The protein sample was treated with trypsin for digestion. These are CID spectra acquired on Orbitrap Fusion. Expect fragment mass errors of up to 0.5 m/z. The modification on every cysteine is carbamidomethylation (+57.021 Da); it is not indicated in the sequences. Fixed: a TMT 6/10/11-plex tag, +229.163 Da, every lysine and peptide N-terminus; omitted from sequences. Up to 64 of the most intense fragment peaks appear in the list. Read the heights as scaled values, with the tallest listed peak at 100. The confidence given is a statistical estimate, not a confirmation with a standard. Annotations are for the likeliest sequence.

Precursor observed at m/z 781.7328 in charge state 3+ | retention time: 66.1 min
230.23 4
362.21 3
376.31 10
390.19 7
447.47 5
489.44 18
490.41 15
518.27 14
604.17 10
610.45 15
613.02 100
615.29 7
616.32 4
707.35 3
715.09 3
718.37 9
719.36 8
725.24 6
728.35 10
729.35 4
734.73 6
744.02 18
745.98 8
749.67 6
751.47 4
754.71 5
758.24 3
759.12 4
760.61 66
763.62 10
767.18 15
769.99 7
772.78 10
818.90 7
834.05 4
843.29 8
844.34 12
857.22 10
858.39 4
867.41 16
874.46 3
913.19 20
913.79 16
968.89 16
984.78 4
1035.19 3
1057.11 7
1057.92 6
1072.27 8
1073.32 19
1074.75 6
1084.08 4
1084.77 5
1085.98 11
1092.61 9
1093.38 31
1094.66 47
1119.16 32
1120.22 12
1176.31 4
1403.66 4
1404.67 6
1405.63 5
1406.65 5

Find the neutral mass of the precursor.
Result 2342.177 Da; calc: (m/z − 1.00728) × 3.

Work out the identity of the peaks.
362.21: a1; 376.31: y1; 390.19: b1; 518.27: b2; 610.45: y3; 613.02: y9++; 615.29: b3; 707.35: y4-H2O; 725.24: y4; 728.35: b4; 729.35: b4 iso1; 744.02: y11++; 857.22: b5; 858.39: b5 iso1; 867.41: b13++; 913.79: y14++; 984.78: b15++

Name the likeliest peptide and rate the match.
CQPIEFDATGNRDYAK
ID confidence: 99%
Other candidates: none